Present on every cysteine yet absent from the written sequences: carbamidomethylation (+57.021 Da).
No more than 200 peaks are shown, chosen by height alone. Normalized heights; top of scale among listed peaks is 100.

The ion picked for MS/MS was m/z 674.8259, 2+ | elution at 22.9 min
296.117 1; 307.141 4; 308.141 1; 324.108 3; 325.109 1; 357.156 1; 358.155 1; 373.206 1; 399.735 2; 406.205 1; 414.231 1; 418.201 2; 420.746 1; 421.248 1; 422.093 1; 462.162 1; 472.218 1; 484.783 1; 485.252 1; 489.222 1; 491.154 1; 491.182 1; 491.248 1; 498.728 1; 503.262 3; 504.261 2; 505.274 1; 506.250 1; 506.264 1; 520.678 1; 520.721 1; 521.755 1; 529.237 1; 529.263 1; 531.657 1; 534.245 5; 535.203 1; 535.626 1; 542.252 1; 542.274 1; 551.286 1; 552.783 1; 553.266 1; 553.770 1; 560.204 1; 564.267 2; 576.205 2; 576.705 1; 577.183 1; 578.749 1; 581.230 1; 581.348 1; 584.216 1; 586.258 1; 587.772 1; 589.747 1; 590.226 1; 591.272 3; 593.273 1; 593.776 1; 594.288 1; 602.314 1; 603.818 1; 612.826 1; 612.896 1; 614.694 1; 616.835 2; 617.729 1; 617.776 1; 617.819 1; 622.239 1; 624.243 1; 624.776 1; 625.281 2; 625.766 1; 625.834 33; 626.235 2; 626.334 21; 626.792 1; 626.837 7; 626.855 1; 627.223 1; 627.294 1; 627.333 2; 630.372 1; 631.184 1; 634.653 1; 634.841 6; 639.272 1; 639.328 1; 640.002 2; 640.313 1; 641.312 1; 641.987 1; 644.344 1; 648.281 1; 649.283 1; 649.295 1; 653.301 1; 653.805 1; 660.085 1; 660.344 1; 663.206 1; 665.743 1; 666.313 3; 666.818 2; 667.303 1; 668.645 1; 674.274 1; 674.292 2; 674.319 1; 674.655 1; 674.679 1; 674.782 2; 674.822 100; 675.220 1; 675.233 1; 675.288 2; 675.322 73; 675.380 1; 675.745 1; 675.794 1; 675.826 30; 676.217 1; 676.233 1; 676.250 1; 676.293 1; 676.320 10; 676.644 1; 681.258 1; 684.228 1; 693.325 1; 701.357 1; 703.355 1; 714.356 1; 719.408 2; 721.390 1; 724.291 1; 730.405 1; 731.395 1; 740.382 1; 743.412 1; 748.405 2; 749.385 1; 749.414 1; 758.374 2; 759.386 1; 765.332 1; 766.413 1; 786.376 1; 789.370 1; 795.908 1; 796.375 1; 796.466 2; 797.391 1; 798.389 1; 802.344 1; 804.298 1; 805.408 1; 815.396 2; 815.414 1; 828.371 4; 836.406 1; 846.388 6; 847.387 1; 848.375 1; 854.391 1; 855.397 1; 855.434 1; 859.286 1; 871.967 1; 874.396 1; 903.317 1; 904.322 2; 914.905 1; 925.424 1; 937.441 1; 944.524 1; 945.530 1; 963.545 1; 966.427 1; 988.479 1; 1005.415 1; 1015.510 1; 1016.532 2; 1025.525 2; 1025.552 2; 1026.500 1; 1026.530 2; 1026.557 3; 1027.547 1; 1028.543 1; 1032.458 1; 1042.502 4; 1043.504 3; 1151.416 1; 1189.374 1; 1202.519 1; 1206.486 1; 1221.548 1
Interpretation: RS(ph)PLGGPTPVCK (prob. 99%)
PTMs: phosphorylation on S2 | Elemental formula: C54H94N17O19PS | Calculated mass: 1347.6370 Da | Precursor error: +0.2 ppm | Matched intensity: 44% | Cleavages seen: 8 of 11 | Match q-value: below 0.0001 | Protein's organism: Homo sapiens | Observed mass: 1347.637 Da | Stretches of unproven order: R1-S2, P3-L4, P7-T8
Annotation: y(2) = 307.141, y(3) = 406.205, y(4) = 503.262, y(6) = 701.357, y(7) = 758.374, y(8) = 815.396, y(10) = 1025.552, b(2) = 324.108, b(4) = 534.245, b(5) = 591.272, b(6) = 648.281, b(8) = 846.388, b(9)^2 = 472.218, b(10) = 1042.502, b(10)^2 = 521.755, b(11) = 1202.519, y(4)-18 = 485.252, y(7)-18 = 740.382, y(8)-18 = 797.391, y(11)-18^2 = 587.772, b(8)-98 = 748.405, b(8)-18 = 828.371, b(9)-18 = 925.424, b(10)-98 = 944.524, b(11)-98^2 = 552.783, precursor-98^2 = 625.834, precursor-17^2 = 666.313, precursor^2 = 674.822, int PVC = 357.156, b(2) 13C = 325.109, precursor-98^2 13C = 626.334, precursor-98^2 13C2 = 626.837, b(6) 13C = 649.283, precursor-17^2 13C = 666.818, b(8)-98 13C = 749.414, y(8)-18 13C = 798.389, b(8) 13C = 847.387, b(10)-98 13C = 945.530, b(10) 13C = 1043.504

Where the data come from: Source species: Homo sapiens. Protein cleavage by trypsin. Instrument: autoflex.